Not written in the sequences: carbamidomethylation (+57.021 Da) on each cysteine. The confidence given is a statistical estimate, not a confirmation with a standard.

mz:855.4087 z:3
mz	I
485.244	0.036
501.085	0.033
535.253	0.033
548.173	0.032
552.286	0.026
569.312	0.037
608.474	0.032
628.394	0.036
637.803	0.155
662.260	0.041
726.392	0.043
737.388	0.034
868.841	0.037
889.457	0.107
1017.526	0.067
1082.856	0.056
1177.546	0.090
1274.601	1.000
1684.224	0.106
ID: VVAGQNPAYDQFPCQYQLFYR
Reliability: 0.90
Mods: only the fixed ones
Monoisotopic mass: 2563.1954 Da
Matched intensity: 80%
Backbone bonds with an ion: 8 of 20
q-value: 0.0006
Stretches of unproven order: V1-N6, P7-A8, Y9-F12, Q17-L18, F19-R21
Annotated peaks: 485.244 y3, 552.286 internal YQLF, 569.312 b6, 637.803 y9^2, 726.392 y5, 737.388 b8, 889.457 y6, 1017.526 y7, 1177.546 y8, 1274.601 y9

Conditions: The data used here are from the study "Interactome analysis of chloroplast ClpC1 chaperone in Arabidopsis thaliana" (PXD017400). Sample organism: Arabidopsis thaliana. Sample details: material: rosette leaf, StrepTactin affinity eluate. Protease used: trypsin. Instrument = Q Exactive.